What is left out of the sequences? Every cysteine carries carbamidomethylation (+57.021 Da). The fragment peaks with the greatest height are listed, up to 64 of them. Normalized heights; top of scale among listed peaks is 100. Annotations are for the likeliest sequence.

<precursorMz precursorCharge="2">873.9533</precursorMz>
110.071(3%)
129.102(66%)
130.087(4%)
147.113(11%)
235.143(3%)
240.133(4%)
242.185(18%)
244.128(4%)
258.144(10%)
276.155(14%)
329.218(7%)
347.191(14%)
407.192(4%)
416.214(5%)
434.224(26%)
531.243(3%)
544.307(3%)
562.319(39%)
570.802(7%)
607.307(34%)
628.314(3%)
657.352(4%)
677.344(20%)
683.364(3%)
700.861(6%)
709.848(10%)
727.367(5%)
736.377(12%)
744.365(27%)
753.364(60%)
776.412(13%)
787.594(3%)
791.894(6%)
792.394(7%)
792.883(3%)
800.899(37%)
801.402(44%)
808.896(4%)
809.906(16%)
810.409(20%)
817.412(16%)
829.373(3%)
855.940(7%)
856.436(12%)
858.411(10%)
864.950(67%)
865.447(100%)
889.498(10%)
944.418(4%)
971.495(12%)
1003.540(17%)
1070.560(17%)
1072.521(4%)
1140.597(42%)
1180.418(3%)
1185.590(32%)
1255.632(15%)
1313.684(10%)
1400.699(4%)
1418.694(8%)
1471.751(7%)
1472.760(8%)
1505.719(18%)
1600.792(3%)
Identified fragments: 110.071 is imm(H), 129.102 is y1-H2O, 130.087 is y1-NH3, 147.113 is y1, 242.185 is b2, 244.128 is internal DK, 258.144 is y2-H2O, 276.155 is y2, 329.218 is b3, 347.191 is y3, 416.214 is y4-H2O, 434.224 is y4, 544.307 is y5-H2O, 562.319 is y5, 570.802 is y10^2, 607.307 is b5, 628.314 is y11^2, 677.344 is y6, 700.861 is b12^2, 709.848 is y12^2, 727.367 is b13-H2O^2, 736.377 is b13^2, 744.365 is b6, 753.364 is y13^2, 776.412 is y7, 791.894 is b14-H2O^2, 792.394 is b14-NH3^2, 800.899 is b14^2, 801.402 is b14^2+i, 808.896 is y14-NH3^2, 817.412 is y14^2, 858.411 is b7, 864.950 is parent-H2O^2, 865.447 is parent-NH3^2, 889.498 is y8, 971.495 is b8, 1003.540 is y9, 1070.560 is b9, 1140.597 is y10, 1185.590 is b10, 1255.632 is y11, 1313.684 is b11, 1418.694 is y12, 1471.751 is b13, 1472.760 is b13+i, 1505.719 is y13, 1600.792 is b14
First choice: LKSYDHNLVDKSAEK
Estimated probability: 99%
Monoisotopic mass: 1745.8948 Da | Share of listed intensity explained: 90% | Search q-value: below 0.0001 | From protein: Small ribosomal subunit protein uS10 (rpsJ, Q8A475) | Position in protein: 9-23 | Neutral mass: 1745.892 Da | Residues whose order the peaks leave open: none

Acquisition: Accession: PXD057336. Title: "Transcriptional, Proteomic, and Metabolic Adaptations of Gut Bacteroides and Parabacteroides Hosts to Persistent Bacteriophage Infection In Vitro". The digesting enzyme was trypsin. Mass spectrometer Orbitrap Exploris 480, fragmentation HCD.